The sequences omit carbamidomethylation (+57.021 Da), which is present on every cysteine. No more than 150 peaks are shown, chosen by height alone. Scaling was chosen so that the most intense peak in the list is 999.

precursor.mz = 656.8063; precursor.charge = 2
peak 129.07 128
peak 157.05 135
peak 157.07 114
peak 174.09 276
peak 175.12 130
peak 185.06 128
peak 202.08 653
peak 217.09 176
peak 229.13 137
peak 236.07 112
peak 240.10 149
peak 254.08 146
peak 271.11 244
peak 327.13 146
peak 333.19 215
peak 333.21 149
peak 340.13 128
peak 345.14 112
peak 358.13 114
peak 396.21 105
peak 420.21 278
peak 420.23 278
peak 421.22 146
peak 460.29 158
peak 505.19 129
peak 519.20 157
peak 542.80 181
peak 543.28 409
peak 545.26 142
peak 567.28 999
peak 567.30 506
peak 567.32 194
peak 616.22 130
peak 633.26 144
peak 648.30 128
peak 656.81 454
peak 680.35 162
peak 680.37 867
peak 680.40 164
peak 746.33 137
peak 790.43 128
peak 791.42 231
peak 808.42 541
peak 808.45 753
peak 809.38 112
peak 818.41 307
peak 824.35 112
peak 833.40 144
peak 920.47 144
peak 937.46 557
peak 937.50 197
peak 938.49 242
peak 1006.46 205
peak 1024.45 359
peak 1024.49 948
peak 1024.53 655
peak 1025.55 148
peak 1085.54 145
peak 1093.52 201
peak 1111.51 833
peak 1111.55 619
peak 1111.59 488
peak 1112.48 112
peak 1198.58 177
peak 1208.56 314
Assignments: y1 +R = 175.12, y3 +SA = 333.19, y4 +S = 420.21, y5 +F = 567.28, y6 +L = 680.37, y7 +Q = 808.42, y8 +E = 937.46, y9 +S = 1024.49, y10 +S = 1111.55, y11 +S = 1198.58, b2 +NS = 202.08, b5 +SSE = 505.19, b7 +QL = 746.33, y2-NH3 = 229.13, y7-H2O = 790.43, y7-NH3 = 791.42, y10-H2O = 1093.52, b4-H2O = 358.13, b6-NH3 = 616.22, a2 = 174.09, prec-NH3²⁺ = 648.30, prec²⁺ = 656.81, internal SEQ-H2O = 327.13, internal SEQ = 345.14
Call: NSSSEQLFSSAR
Match probability: 0.99
Modifications: none | Chemical formula: C53H85N17O22 | Calculated monoisotopic mass: 1311.6055 Da | Intensity explained: 46% | Organism: Homo sapiens | Neutral mass: 1311.598 Da

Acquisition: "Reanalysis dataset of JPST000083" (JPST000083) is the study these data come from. The origin of the sample is Homo sapiens. Cleavage enzyme: trypsin. Instrument for these spectra: TripleTOF 5600.